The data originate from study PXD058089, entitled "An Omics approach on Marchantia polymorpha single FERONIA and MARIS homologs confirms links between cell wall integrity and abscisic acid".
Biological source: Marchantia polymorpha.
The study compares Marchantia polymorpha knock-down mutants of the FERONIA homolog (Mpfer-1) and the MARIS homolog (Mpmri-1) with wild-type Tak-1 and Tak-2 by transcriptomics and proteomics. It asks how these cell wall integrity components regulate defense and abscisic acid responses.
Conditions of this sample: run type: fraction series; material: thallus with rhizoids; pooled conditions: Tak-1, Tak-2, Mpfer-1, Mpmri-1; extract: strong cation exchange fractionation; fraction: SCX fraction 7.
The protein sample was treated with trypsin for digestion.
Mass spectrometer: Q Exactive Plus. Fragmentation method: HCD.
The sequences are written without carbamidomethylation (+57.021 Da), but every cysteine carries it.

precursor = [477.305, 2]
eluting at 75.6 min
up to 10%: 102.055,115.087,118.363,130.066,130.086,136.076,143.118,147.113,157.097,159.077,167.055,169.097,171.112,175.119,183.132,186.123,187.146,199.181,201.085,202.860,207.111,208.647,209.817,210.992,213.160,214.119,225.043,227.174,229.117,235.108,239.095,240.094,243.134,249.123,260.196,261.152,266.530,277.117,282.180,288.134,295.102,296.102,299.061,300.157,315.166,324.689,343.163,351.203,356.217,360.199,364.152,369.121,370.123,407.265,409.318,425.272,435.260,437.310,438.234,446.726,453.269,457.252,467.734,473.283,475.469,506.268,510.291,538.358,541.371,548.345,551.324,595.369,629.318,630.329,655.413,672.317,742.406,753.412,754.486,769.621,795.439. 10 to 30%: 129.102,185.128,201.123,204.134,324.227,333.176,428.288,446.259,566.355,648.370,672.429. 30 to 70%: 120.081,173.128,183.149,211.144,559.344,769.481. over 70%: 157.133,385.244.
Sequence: AIPLILEGK - near certain
Formula: C45H80N10O12
Matched intensity: 68%
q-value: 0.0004
Observed mass: 952.595 Da
Marked peaks:
385.244	y7(2+)
157.133	a2
559.344	y5
769.481	y7
183.149	internal-IP-CO
211.144	internal-IP
204.134	y2
672.429	y6
446.259	y4
324.227	internal-IPL
185.128	b2
333.176	y3
129.102	y1-H2O
566.355	internal-PLILE
147.113	y1
315.166	y3-H2O
227.174	internal-LI
437.310	internal-IPLI
186.123	y2-H2O
282.180	b3
199.181	internal-LI-CO
130.086	y1-NH3
356.217	internal-ILE
243.134	internal-LE
102.055	imm. E
300.157	internal-LEG